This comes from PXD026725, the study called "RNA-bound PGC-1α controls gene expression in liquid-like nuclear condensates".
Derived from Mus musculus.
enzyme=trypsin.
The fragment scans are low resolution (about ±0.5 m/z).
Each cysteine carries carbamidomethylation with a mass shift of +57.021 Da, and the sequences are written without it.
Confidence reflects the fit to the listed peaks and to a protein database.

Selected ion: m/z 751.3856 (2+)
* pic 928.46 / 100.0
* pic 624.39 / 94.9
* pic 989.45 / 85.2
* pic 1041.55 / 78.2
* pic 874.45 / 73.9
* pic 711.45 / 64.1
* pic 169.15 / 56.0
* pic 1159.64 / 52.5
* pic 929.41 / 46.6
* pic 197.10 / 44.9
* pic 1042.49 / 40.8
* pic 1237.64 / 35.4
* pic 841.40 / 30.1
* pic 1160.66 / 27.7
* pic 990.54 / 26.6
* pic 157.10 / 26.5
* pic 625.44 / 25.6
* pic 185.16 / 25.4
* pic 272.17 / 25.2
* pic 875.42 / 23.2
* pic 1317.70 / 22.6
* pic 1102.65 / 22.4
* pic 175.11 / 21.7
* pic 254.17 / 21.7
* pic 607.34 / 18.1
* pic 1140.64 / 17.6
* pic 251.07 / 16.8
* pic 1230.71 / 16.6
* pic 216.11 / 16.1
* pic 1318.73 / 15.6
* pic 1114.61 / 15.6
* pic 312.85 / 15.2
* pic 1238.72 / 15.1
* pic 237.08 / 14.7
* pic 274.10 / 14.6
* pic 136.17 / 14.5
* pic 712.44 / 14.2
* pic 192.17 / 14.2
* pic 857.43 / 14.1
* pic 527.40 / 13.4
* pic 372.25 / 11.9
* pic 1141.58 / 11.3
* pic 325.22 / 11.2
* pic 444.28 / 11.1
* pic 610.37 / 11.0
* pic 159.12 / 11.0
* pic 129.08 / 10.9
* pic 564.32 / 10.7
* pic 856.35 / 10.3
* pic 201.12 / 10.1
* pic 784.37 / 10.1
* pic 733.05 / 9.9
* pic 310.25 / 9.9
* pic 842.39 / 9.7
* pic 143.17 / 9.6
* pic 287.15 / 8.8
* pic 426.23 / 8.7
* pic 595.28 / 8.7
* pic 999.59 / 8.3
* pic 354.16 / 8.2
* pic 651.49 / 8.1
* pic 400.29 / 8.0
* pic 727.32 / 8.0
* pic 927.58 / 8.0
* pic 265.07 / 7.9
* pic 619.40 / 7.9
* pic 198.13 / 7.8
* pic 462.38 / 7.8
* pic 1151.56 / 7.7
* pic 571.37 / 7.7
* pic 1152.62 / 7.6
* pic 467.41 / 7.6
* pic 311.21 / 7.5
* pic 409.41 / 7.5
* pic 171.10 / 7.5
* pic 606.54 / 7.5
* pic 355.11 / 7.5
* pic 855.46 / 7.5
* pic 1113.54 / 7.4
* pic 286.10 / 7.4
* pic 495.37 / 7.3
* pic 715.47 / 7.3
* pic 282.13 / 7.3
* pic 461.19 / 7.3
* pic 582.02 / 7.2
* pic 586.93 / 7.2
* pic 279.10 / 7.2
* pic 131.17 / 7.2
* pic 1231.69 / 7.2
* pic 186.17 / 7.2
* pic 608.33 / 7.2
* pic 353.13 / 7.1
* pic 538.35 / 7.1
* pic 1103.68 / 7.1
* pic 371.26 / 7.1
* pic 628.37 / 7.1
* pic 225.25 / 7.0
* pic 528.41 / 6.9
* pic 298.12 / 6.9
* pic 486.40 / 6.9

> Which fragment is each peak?
175.11  y1 +R
527.40  y5
624.39  y6 +P
711.45  y7 +S
874.45  y8 +Y
989.45  y9 +D
1102.65  y10 +L
1159.64  y11 +G
1317.70  y13 +SA
185.16  b2 +AL
400.29  b5 +SAG
628.37  b7 +LD
607.34  y6-NH3
857.43  y8-NH3
495.37  b6-H2O
610.37  b7-H2O
372.25  a5
157.10  y1-H2O or a2
254.17  b3-H2O or y2-H2O
272.17  y2 or b3
325.22  b4-H2O or y3-H2O
1230.71  y12 or b13
136.17  immonium Y
608.33  y6-NH3+i
625.44  y6+i
712.44  y7+i
875.42  y8+i
990.54  y9+i
1103.68  y10+i
1160.66  y11+i
1318.73  y13+i

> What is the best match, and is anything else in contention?
ALSAGLDYSPPSAPR - 99%

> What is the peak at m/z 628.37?
At m/z 628.37: b7, corresponding to the first 7 residues (ALSAGLD), charge 1+.